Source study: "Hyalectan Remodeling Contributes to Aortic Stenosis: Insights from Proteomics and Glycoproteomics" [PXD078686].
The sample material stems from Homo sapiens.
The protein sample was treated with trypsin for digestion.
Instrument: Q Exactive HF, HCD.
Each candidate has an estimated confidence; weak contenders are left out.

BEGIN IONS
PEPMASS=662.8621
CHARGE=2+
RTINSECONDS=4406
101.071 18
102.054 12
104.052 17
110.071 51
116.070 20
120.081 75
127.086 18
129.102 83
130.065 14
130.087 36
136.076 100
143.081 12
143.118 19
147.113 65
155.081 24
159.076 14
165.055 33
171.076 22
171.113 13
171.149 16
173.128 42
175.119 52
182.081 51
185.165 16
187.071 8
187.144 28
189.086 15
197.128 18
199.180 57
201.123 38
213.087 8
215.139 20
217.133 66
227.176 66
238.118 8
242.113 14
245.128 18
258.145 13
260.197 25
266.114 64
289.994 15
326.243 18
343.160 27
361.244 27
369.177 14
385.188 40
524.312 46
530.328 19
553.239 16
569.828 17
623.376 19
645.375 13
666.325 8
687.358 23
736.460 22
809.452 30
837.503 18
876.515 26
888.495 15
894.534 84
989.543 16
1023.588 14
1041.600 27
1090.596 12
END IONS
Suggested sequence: EGPFGTLVYTIK
Chance of being right: 0.99
Mods: none
Elemental formula: C63H97N13O18
Calculated mass: 1323.7075 Da
Error: +1.7 ppm
Explained intensity: 42%
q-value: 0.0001
Protein match: Metalloproteinase inhibitor 3 (TIMP3, P35625)
Protein's organism: Homo sapiens
Measured neutral mass: 1323.710 Da
Residues the ladder does not order: E1-G2
Peak labels:
m/z 102.05: a1
m/z 120.08: imm F
m/z 129.10: y1-H2O
m/z 130.09: y1-NH3
m/z 136.08: imm Y
m/z 147.11: y1
m/z 159.08: a2
m/z 187.07: b2
m/z 260.20: y2
m/z 266.11: b3-H2O
m/z 361.24: y3
m/z 524.31: y4
m/z 569.83: y10^2
m/z 623.38: y5
m/z 736.46: y6
m/z 837.50: y7
m/z 876.52: y8-H2O
m/z 894.53: y8
m/z 1023.59: y9-H2O
m/z 1041.60: y9